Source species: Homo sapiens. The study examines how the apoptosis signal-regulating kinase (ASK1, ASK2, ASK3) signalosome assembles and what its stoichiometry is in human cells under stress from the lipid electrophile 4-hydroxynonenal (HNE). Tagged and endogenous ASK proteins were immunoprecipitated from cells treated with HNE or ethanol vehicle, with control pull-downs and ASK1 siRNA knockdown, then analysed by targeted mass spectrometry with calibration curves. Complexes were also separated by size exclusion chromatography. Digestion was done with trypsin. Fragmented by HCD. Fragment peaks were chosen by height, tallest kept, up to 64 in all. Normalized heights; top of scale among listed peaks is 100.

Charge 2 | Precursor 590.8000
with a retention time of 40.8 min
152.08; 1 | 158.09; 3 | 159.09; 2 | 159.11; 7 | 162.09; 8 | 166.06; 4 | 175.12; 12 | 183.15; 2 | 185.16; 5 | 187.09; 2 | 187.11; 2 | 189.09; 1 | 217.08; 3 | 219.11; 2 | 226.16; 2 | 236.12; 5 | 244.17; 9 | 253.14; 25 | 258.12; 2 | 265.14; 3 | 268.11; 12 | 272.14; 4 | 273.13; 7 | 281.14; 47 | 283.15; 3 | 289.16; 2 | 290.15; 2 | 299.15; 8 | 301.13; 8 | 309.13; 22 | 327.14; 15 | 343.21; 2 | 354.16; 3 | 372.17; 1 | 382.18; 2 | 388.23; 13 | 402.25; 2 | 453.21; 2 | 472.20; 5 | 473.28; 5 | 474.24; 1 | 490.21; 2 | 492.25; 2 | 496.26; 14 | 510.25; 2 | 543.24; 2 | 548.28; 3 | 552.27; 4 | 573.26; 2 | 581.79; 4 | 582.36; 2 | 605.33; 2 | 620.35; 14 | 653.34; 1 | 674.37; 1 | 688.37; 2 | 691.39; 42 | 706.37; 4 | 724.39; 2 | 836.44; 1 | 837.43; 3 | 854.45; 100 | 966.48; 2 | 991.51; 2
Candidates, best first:
1. [+42.0106]-FHYAFALNR (prob. 99%)
PTMs: acetylation on the N-terminus
Mass error: +2.5 ppm
Bonds covered: 8 of 8
Measured neutral mass: 1179.585 Da
Order not shown by the fragments: none
Ions assigned: 175.12 y1 | 289.16 y2 | 402.25 y3 | 473.28 y4 | 620.35 y5 | 691.39 y6 | 854.45 y7 | 991.51 y8 | 496.26 y8^2 | 327.14 b2 | 490.21 b3 | 158.09 y1-NH3 | 272.14 y2-NH3 | 837.43 y7-NH3 | 309.13 b2-H2O | 472.20 b3-H2O | 543.24 b4-H2O | 162.09 a1 | 299.15 a2 | 581.79 p-H2O^2 | 219.11 AF internal | 273.13 HY-CO internal | 290.15 AFA internal | 301.13 HY internal | 372.17 HYA internal | 382.18 YAF internal | 453.21 YAFA internal